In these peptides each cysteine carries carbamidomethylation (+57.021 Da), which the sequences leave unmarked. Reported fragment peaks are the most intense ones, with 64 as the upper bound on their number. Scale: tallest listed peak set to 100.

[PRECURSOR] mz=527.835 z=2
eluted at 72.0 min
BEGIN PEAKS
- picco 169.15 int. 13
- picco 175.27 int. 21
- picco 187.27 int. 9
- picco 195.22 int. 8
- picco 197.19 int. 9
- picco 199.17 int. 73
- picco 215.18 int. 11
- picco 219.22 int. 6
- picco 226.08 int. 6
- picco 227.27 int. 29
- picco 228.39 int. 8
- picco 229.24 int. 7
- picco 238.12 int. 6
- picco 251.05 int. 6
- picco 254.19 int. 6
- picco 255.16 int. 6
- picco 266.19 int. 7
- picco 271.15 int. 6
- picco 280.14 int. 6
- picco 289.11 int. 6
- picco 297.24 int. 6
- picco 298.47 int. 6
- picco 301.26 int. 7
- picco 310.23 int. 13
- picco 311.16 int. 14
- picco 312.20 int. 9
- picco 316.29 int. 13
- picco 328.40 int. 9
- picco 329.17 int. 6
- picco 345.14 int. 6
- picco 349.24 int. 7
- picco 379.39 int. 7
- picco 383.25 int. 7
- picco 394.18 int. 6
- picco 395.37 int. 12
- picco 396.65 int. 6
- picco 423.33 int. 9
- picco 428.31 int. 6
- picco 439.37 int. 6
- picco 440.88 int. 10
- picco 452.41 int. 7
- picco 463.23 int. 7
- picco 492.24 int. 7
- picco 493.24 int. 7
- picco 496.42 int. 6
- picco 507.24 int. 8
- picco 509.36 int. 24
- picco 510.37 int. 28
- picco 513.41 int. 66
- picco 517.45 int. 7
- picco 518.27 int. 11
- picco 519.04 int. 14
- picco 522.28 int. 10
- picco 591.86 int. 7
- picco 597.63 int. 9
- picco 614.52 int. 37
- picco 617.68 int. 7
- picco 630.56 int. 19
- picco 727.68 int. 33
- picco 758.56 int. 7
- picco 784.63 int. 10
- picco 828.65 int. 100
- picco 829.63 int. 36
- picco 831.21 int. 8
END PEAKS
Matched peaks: 175.27 (y1 +R) | 513.41 (y5) | 614.52 (y6 +T) | 727.68 (y7 +L) | 828.65 (y8 +T) | 227.27 (b2 +LL) | 328.40 (b3 +T) | 496.42 (y5-NH3) | 199.17 (a2) | 519.04 (parent-H2O++) | 829.63 (y8 isotope)
Best match: LLTLTPAGIR, probability 99%
Formula: C48H87N13O13; Monoisotopic mass: 1053.6546 Da; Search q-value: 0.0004; Protein's organism: Deinococcus radiodurans; Neutral mass: 1053.655 Da; Order not fixed by the main ion series: P6-I9

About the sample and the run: The proteins underwent trypsin digestion. Fragment ions were generated by HCD. MS2 resolution: low (0.5 m/z tolerance).